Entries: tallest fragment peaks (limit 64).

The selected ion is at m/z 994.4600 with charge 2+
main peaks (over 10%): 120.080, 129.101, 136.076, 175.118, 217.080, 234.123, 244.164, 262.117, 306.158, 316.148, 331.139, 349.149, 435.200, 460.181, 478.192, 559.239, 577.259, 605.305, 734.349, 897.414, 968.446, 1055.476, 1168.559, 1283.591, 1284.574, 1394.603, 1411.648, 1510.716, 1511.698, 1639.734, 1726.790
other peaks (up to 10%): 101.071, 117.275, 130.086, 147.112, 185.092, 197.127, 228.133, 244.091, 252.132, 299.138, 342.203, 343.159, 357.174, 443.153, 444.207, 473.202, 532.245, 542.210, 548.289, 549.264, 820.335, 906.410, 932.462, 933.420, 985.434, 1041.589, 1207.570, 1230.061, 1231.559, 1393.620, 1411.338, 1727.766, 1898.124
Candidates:
* NFSEVQDLSAYEGIEMR | 99%
Chemical formula: C85H130N22O31S
Theoretical neutral mass: 1986.8993 Da
Share of listed intensity explained: 80%
Bonds covered: 15 of 16
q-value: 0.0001
Protein match: NADH:ubiquinone oxidoreductase intermediate-associated protein 30 domain-containing protein (AXG93_3658s1030, A0A176VM39)
Protein positions: 323-339
Organism: Marchantia polymorpha
Order not fixed by the main ion series: N1-F2
Fragment ions: y(1) 175.118; y(2) 306.158; y(3) 435.200; y(4) 548.289; y(5) 605.305; y(6) 734.349; y(7) 897.414; y(8) 968.446; y(9) 1055.476; y(10) 1168.559; y(11) 1283.591; y(12) 1411.648; y(13) 1510.716; y(15) 1726.790; b(2) 262.117; b(3) 349.149; b(4) 478.192; b(5) 577.259; b(7) 820.335; b(8) 933.420; b(3)-H2O 331.139; b(4)-H2O 460.181; a(2) 234.123; a(5) 549.264; int(SE) 217.080; int(VQ) 228.133; int(QD) 244.091; int(SEV) 316.148; int(VQD) 343.159; int(EVQ) 357.174; int(SEVQ) 444.207; imm Q 101.071; imm F 120.080; imm Y 136.076

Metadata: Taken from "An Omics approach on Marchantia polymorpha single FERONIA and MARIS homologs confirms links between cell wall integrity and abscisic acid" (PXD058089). Source organism: Marchantia polymorpha. Sample details: run type: fraction series; material: thallus with rhizoids; pooled conditions: Tak-1, Tak-2, Mpfer-1, Mpmri-1; extract: strong cation exchange fractionation; fraction: SCX fraction 6. Peptides were generated by digestion with trypsin. Fragmentation was carried out by HCD, with Q Exactive Plus as the instrument.